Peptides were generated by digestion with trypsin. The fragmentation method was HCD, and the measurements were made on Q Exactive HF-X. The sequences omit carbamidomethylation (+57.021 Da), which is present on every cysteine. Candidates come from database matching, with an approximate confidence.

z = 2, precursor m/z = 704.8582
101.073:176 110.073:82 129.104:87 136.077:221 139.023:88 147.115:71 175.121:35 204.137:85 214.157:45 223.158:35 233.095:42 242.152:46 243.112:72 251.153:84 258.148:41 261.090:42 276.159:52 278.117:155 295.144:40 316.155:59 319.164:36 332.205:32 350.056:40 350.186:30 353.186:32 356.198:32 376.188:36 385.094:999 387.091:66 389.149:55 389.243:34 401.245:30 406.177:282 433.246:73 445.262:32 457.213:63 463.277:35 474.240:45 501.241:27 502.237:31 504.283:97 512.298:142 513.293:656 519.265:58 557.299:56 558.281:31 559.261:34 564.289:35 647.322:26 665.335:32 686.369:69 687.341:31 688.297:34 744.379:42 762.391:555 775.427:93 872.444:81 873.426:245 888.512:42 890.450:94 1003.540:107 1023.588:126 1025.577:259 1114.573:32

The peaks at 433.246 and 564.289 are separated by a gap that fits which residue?
Gap 131.043: methionine (M), residue mass 131.040.

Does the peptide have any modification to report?
No, none to report.

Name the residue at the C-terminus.
K = lysine.

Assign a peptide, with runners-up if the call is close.
YNQIQPTMTQGK
Certainty: 0.99
Not ruled out: none

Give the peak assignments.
[(762.391, "y7"), (406.177, "b3"), (873.426, "y8-17"), (136.077, "Y immonium"), (101.073, "Q immonium"), (278.117, "b2"), (1003.540, "y9"), (890.450, "y8"), (129.104, "y1-18"), (204.137, "y2"), (872.444, "y8-18"), (433.246, "y4"), (147.115, "y1"), (519.265, "b4"), (557.299, "y10-18^2+"), (389.149, "b3-17"), (261.090, "b2-17"), (744.379, "b6"), (564.289, "y5"), (559.261, "int(PTMTQ)"), (356.198, "int(NQI)"), (1114.573, "y10-17"), (665.335, "y6"), (502.237, "b4-17"), (647.322, "b5")]

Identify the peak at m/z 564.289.
m/z 564.289 is identified as y5, representing the last 5 residues (MTQGK), charge 1+.

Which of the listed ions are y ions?
y1, y2, y4, y5, y6, y7, y8 and y9.

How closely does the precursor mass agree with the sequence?
That is an error of +14.3 ppm, since the calculated m/z is 704.8481.

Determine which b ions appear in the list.
b2, b3, b4, b5 and b6.